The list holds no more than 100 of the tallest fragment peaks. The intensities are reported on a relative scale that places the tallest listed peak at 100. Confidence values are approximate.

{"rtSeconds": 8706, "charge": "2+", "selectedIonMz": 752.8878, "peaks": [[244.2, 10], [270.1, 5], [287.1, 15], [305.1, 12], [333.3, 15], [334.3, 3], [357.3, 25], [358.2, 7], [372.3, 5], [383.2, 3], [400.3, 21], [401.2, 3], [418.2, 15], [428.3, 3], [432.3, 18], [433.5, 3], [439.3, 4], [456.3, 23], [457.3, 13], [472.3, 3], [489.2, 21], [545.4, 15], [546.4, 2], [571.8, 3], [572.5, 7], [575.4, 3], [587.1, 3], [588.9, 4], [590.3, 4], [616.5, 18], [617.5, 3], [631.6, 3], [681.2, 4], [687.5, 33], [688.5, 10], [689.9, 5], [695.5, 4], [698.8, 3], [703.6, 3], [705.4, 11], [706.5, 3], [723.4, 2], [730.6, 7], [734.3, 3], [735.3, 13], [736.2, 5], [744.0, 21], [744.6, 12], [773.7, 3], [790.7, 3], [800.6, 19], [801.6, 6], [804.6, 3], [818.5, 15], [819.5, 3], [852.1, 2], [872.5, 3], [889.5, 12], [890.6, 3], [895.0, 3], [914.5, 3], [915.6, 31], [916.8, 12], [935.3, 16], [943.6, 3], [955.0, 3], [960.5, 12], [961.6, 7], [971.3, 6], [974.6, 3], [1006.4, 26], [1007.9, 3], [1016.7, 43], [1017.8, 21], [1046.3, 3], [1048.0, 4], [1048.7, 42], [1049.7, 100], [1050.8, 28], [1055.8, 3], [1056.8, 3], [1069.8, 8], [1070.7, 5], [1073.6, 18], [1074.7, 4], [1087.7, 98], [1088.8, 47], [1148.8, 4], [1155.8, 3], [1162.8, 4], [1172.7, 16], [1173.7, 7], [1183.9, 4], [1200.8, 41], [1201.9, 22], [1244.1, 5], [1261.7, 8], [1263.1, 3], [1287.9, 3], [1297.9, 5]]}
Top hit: (+57.02)-C(+57.02)SIATDIAALVADK
Estimated probability: 45%
Other possibilities: (+57.02)-C(+57.02)SIATDIAAIVADK (prob. 45%)
Leucine and isoleucine cannot be told apart here.
Labelled peaks under the best match: y2-H2O+ = 244.2; b2-H2O+ = 287.1; b2+ = 305.1; y3+ = 333.3; b3-H2O+ = 400.3; b3-H2O+ isotope = 401.2; b3+ = 418.2; y4+ = 432.3; y4+ isotope = 433.5; b4+ = 489.2; y5+ = 545.4; y5+ isotope = 546.4; b5+ = 590.3; y6+ = 616.5; y6+ isotope = 617.5; y7+ = 687.5; y7+ isotope = 688.5; b6+ = 705.4; b6+ isotope = 706.5; precursor-H2O++ = 744.0; y8+ = 800.6; y8+ isotope = 801.6; b7+ = 818.5; b7+ isotope = 819.5; b8+ = 889.5; b8+ isotope = 890.6; y9+ = 915.6; y9+ isotope = 916.8; b9+ = 960.5; b9+ isotope = 961.6; y10+ = 1016.7; y10+ isotope = 1017.8; b10+ = 1073.6; b10+ isotope = 1074.7; y11+ = 1087.7; y11+ isotope = 1088.8; b11+ = 1172.7; b11+ isotope = 1173.7; y12+ = 1200.8; y12+ isotope = 1201.9; y13+ = 1287.9

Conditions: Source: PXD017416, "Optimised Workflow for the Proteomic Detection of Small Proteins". The sample was prepared from Bacillus subtilis subsp. subtilis str. 168. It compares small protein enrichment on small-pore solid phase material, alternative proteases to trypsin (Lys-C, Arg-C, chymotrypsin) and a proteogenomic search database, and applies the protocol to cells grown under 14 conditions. Sample details: strain: 168 trp+; material: cells; extract: trypsin digest; method: LTQ Orbitrap Elite, CID. Protease: trypsin. Fragment ions were generated by CID. Low-resolution MS/MS; allow 0.5 m/z on fragment masses.